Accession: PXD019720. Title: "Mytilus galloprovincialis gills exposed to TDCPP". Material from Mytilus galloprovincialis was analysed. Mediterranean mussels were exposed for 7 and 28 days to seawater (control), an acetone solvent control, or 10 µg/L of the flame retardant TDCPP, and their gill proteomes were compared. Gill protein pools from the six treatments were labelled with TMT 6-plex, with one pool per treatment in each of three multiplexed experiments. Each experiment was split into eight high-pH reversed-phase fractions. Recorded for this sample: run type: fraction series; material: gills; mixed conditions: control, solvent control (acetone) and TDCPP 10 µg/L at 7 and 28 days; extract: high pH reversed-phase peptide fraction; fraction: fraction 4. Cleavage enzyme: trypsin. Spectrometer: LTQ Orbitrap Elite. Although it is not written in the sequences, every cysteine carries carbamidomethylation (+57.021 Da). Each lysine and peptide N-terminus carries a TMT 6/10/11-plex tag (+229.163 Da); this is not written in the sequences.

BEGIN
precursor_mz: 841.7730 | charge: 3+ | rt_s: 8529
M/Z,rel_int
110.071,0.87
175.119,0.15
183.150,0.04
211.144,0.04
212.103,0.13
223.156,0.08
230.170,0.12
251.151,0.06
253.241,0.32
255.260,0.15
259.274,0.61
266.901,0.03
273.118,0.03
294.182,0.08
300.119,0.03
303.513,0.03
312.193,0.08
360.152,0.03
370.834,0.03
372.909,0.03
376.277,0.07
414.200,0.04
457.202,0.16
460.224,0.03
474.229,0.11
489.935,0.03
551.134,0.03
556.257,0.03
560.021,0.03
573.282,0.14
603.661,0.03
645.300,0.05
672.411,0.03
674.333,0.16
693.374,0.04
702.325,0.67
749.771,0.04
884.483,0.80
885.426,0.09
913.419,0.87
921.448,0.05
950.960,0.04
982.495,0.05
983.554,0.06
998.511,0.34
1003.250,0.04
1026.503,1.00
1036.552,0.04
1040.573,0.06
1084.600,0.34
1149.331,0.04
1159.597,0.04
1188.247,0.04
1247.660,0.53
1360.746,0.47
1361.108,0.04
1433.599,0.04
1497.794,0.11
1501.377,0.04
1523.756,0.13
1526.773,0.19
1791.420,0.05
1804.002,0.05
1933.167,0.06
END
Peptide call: DNNEPNLHLYTVPITVPSDR
Probability correct: 99%
Monoisotopic mass: 2522.2968 Da
Error: +0.1 ppm
Intensity explained: 75%
Bonds covered: 11 of 19
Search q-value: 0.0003
Source protein: Chitin-binding type-4 domain-containing protein (MGAL_10B028315, A0A8B6DL47)
Protein positions: 123-142
Protein's organism: Mytilus galloprovincialis
Fragment matches: 110.071 is imm H, 175.119 is y1, 183.150 is int PI-CO, 211.144 is int PI, 212.103 is int PN, 223.156 is int LH-CO, 230.170 is cleaved tag, 251.151 is int LH, 273.118 is y2-NH3, 294.182 is int PIT-H2O, 300.119 is int PSD, 312.193 is int PIT, 360.152 is y3-NH3, 457.202 is y4-NH3, 474.229 is y4, 556.257 is b3-NH3, 573.282 is b3, 674.333 is a4, 702.325 is b4, 884.483 is y8, 885.426 is a6, 913.419 is b6, 983.554 is y9, 998.511 is a7, 1026.503 is b7, 1084.600 is y10, 1247.660 is y11, 1360.746 is y12, 1497.794 is y13